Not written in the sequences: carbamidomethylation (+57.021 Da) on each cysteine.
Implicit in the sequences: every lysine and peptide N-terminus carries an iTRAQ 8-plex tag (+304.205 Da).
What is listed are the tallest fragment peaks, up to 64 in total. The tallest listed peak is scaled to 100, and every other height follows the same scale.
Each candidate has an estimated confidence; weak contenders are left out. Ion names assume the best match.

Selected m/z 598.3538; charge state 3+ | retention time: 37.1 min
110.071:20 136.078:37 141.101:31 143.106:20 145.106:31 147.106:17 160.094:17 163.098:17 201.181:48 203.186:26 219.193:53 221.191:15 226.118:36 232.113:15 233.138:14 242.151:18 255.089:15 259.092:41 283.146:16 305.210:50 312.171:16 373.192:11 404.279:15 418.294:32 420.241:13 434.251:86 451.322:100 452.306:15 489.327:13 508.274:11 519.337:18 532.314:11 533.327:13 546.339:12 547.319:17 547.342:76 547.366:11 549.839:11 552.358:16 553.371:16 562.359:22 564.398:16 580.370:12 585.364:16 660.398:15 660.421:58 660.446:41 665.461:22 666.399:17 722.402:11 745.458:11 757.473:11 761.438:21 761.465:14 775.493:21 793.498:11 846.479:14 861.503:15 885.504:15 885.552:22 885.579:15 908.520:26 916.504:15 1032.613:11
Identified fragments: Y immonium 136.078 | b1+ 434.251 | y1+ 451.322 | a2+ 519.337 | b2+ 547.342 | b3+ 660.421 | b4+ 757.473 | y3+ 761.438 | b5+ 885.552 | y4+ 908.520 | b6+ 1032.613
Best match: EIIPQFYFK
P(correct): 99%
Alternative assignments: none found
Modified residues: only the fixed ones
Formula: C74[13C]14H133N17[15N]2O20
Mass error: +0.6 ppm
Share of listed intensity explained: 31%
Bonds covered: 7 of 8
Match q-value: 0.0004
Measured neutral mass: 1792.040 Da
Order not fixed by the main ion series: Y7-F8

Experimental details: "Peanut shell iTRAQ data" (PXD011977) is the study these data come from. The sample comes from Arachis hypogaea. Conditions of this sample: run type: fraction series; material: shell; extract: high-pH reversed-phase peptide fraction; itraq channels: mixed treatment conditions. The proteins had been digested by trypsin. The peptides were measured on TripleTOF 5600.